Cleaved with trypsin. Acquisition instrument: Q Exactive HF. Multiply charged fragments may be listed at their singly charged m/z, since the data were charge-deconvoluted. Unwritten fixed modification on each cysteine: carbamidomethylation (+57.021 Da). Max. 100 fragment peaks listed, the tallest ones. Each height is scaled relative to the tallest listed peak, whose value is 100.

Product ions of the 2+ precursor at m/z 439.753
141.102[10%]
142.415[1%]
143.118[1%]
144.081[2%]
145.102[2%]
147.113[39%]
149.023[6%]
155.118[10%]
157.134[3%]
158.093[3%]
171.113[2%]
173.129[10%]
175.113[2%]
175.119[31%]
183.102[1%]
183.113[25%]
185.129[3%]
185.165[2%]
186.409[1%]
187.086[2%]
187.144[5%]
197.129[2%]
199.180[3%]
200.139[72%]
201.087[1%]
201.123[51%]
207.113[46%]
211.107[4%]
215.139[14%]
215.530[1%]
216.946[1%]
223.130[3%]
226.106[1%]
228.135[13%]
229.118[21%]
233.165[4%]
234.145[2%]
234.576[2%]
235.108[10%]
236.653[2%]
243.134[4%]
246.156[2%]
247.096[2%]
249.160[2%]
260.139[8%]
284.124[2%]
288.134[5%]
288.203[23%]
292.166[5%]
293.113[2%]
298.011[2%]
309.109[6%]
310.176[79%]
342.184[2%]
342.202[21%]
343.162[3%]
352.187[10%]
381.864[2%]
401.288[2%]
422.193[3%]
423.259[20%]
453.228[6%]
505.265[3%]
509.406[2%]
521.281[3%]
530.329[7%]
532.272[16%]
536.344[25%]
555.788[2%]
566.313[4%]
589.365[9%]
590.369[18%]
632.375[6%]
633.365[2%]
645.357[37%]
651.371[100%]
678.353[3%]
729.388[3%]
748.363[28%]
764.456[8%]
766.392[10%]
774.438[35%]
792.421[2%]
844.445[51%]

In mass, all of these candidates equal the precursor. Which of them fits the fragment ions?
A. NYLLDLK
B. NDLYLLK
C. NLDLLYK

Best fit: C

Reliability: 0.99
Fragment annotation:
147.113 y(1)
200.139 a(2)
211.107 b(2)-NH3
228.135 b(2)
292.166 y(2)-H2O
310.176 y(2)
342.202 internal LDL
343.162 b(3)
423.259 y(3)
505.265 internal DLLY
536.344 y(4)
633.365 y(5)-H2O
651.371 y(5)
764.456 y(6)